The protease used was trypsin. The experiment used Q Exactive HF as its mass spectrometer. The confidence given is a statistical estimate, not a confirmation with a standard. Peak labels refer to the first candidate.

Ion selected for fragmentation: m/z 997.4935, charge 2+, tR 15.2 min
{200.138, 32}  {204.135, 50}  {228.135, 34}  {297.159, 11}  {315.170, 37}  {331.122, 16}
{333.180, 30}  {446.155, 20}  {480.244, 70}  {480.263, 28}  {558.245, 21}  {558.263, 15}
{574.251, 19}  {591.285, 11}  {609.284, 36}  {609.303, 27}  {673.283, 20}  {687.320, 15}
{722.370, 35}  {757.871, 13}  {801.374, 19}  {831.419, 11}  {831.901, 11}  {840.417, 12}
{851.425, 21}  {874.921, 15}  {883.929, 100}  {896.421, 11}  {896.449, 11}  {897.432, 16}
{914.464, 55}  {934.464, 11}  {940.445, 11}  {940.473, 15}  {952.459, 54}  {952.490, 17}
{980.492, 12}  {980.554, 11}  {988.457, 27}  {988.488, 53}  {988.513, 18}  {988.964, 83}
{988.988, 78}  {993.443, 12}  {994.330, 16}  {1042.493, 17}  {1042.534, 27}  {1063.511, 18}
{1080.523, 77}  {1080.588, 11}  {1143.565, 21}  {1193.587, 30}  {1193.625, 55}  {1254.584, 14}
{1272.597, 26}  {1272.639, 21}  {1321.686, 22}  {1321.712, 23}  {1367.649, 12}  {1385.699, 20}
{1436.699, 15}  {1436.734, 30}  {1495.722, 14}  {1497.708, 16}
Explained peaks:
y2	204.135
y3	333.180
y4	480.244
y5	609.284
y6	722.370
y7	851.425
y8	952.459
y9	1080.523
y10	1193.587
y11	1321.712
y12	1436.734
y14^2+	840.417
y15^2+	883.929
y16^2+	940.473
b2	228.135
b3	315.170
b5	558.245
b6	673.283
b7	801.374
b8	914.464
b9	1042.534
b10	1143.565
b11	1272.597
b12	1385.699
b13^2+	757.871
b14^2+	831.419
y5-H2O	591.285
y8-H2O	934.464
y9-NH3	1063.511
y14-NH3^2+	831.901
y15-H2O^2+	874.921
b3-H2O	297.159
b8-H2O	896.449
b8-NH3	897.432
b11-H2O	1254.584
b13-NH3	1497.708
a2	200.138
precursor-H2O^2+	988.488
precursor-NH3^2+	988.988
int SQDD	446.155
Best candidate: NLSQDDKLQTELEFEGK [99%]
Mods: none; Mass error: +4.2 ppm; Measured neutral mass: 1992.972 Da